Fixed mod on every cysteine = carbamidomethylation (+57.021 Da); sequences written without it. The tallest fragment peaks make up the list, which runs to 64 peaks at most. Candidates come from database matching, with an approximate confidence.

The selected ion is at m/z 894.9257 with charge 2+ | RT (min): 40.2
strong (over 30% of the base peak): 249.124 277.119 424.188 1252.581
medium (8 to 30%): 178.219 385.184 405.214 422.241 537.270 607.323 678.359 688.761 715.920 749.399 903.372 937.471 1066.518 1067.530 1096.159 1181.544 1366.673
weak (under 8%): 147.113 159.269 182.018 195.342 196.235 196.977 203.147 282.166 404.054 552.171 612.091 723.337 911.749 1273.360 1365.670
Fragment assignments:
- y1, 147.113
- y3, 422.241
- y5, 607.323
- y6, 678.359
- y7, 749.399
- y9, 937.471
- y10, 1066.518
- y11, 1181.544
- y12, 1252.581
- y13, 1365.670
- b2, 277.119
- b3, 424.188
- b4, 537.270
- b6, 723.337
- y3-NH3, 405.214
- a2, 249.124
- int. AGQQ, 385.184
- y10 13C, 1067.530
- y13 13C, 1366.673
Leading candidate: [+26.0157]-SYFIADESTAAGQQFK (confidence 85%); other (confidence 15%)
Mods: an acetaldehyde adduct on the N-terminus
Theoretical neutral mass: 1787.8366 Da
Mass error: +0.1 ppm
Cleavages seen: 11 of 15
Source protein: Hypothetical lipoprotein (Fjoh_5006, A5F9W8)
Species: Flavobacterium johnsoniae
Neutral mass: 1787.837 Da
Stretches of unproven order: S1-Y2, S8-T9, G12-Q13, Q14-F15

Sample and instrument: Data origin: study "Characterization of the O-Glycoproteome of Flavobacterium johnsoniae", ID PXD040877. The sample was prepared from Flavobacterium johnsoniae UW101. Experimental condition: strain: UW101; extract: SDS-PAGE gel bands, trypsin digest. Enzymatic digestion was performed using trypsin. The instrument in this experiment was Orbitrap Fusion Lumos.